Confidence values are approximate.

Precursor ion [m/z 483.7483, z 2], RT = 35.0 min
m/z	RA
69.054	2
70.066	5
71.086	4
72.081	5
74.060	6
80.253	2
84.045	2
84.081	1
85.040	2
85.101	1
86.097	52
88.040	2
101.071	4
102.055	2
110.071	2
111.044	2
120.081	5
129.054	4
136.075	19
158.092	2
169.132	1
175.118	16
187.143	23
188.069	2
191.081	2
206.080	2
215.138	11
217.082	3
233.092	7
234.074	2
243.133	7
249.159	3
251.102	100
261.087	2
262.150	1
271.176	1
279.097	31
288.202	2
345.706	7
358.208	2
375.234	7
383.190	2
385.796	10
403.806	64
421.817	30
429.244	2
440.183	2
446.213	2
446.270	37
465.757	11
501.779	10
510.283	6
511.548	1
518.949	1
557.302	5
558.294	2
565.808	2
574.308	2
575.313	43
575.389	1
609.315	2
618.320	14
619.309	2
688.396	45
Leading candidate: DYLEASIR
ID confidence: 99%
Modifications: none; Calculated mass: 965.4818 Da; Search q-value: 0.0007; Measured neutral mass: 965.482 Da
Annotated peaks: 251.102 a2, 86.097 immonium L/I, 688.396 y6, 575.313 y5, 446.270 y4, 279.097 b2, 136.075 immonium Y, 175.118 y1, 215.138 int. LE-CO, 375.234 y3, 243.133 int. LE, 557.302 y5-H2O, 88.040 a1, 358.208 y3-NH3, 158.092 y1-NH3, 288.202 y2, 84.045 immonium E-H2O, 429.244 y4-NH3, 261.087 b2-H2O, 102.055 immonium E, 271.176 y2-NH3

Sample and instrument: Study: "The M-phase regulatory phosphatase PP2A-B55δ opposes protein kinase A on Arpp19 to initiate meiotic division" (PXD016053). The sample derives from Xenopus laevis. Cleavage enzyme: trypsin. Acquired on Q Exactive Plus.